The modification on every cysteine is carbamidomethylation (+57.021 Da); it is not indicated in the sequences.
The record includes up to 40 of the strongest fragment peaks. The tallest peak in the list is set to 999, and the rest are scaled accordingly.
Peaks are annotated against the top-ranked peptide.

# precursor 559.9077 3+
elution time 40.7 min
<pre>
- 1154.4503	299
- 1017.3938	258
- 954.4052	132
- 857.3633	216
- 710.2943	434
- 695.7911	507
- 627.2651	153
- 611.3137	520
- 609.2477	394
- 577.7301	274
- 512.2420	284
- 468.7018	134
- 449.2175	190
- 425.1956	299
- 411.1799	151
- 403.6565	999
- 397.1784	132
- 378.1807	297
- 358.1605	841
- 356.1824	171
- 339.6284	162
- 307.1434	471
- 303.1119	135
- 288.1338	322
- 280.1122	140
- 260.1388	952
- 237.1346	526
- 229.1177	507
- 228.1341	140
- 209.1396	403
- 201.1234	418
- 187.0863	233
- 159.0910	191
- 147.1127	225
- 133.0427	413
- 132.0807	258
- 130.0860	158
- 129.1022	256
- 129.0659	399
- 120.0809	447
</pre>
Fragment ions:
147.1127  y1
307.1434  y2
378.1807  y3
449.2175  y4
609.2477  y5
710.2943  y6
857.3633  y7
1017.3938  y8
1154.4503  y9
577.7301  y9++
627.2651  y10++
695.7911  y11++
288.1338  b2
425.1956  b3
411.1799  b6++
129.1022  y1-H2O
130.0860  y1-NH3
260.1388  a2
209.1396  HV-CO internal
237.1346  HV internal
303.1119  CAA internal
120.0809  Imm-F
133.0427  Imm-C(cam)
159.0910  Imm-W
Shortlist:
1) TWHVHCFTCAACK (prob. 99%)
PTMs: only the fixed ones; Calculated monoisotopic mass: 1676.7010 Da; Precursor mass error: +0.1 ppm; Explained intensity: 59%; Backbone bonds with an ion: 11 of 12; Residues the ladder does not order: T1-W2

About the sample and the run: The sample under study is from Homo sapiens. Sample details: strain: HCA2-hTert; material: primary fibroblasts; genotype: ATG5 knockout; treatment: heavy SILAC labeling (13C6 Arg, 13C6 Lys); time: 4 days of labeling; medium: SILAC MEM with 15% dialyzed FBS; setting: confluent quiescent culture; fraction: 8. The method of fragmentation was HCD.